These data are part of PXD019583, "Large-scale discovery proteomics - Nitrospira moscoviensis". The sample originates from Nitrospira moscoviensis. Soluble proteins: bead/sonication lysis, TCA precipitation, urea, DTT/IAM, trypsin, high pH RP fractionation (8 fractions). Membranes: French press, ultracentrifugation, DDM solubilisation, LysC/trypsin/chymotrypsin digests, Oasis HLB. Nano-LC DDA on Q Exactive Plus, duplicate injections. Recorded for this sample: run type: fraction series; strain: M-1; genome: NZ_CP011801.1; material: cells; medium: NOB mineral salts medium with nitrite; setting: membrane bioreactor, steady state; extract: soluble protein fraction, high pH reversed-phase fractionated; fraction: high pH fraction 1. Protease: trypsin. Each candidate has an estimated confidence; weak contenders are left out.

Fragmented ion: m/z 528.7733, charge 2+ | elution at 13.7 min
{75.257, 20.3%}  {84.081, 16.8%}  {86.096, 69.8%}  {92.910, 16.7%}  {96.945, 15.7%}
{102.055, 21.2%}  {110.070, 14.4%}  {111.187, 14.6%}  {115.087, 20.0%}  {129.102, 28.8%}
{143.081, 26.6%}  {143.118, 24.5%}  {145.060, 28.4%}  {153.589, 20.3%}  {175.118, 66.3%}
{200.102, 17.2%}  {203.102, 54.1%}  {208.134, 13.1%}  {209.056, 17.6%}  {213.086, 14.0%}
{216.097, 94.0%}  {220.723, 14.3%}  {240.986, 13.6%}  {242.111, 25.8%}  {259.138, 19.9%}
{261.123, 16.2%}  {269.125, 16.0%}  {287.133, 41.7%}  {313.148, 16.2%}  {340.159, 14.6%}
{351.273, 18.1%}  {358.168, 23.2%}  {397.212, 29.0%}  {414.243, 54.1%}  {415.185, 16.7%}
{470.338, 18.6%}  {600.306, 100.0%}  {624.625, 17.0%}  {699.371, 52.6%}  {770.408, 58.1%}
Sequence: SGAAAVGEPAAR [0.99]
Precursor mass error: -3.7 ppm; Share of listed intensity explained: 58%; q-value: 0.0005; Protein: Sigma subunit DNA-directed RNA polymerase (NITMOv2_1927, A0A0K2GBK0); Position in protein: 13-24; Organism: Nitrospira moscoviensis; Order taken from the database: S1-G2, G7-E8, P9-A11
Assigned peaks:
y(1) +R	175.118
y(4) +PAA	414.243
y(6) +GE	600.306
y(7) +V	699.371
y(8) +A	770.408
b(2) +SG	145.060
b(3) +A	216.097
b(4) +A	287.133
b(5) +A	358.168
y(4)-NH3	397.212
b(4)-H2O	269.125
b(5)-H2O	340.159
a(4)	259.138
internal AA-CO	115.087
internal AA	143.081
internal GAA	200.102
imm E	102.055